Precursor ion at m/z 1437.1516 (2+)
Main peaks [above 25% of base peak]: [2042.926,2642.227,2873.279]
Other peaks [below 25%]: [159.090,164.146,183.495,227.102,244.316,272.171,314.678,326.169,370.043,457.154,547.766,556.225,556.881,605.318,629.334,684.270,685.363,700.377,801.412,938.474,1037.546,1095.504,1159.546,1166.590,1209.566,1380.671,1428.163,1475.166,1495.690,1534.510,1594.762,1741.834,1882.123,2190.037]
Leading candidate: DDPEVQFS[+27.9949]WFVDDVEVHTAQTQPR
Assignment confidence: high
Modifications: formylation on S8; Formula: C127H181N33O44; Intensity explained: 77%; Backbone bonds with an ion: 15 of 23; Precursor neutral mass: 2872.289 Da; Residues whose order the peaks leave open: D1-E4, S8-W9, D13-V14, Q20-Q22, P23-R24
Peak identities: parent 2873.279; y17 2042.926; y8 938.474; y12 1380.671; y13 1495.690; y14 1594.762; int PE 227.102; y7 801.412; b4 457.154; y15 1741.834; y19^2 1159.546; y18 2190.037; b5 556.225; y10 1166.590; y2 272.171; y9 1037.546; y18^2 1095.504; parent-H2O^2 1428.163; b6 684.270; y5 629.334; y6 700.377; int PEV 326.169; Imm-W 159.090

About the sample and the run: The biological material was derived from Homo sapiens. The sample: strain: LS174T; material: colon epithelial cell line. The proteins were cleaved with trypsin. The data come from Q Exactive. Processing: isotope clusters collapsed and converted to charge 1; other peaks left as measured.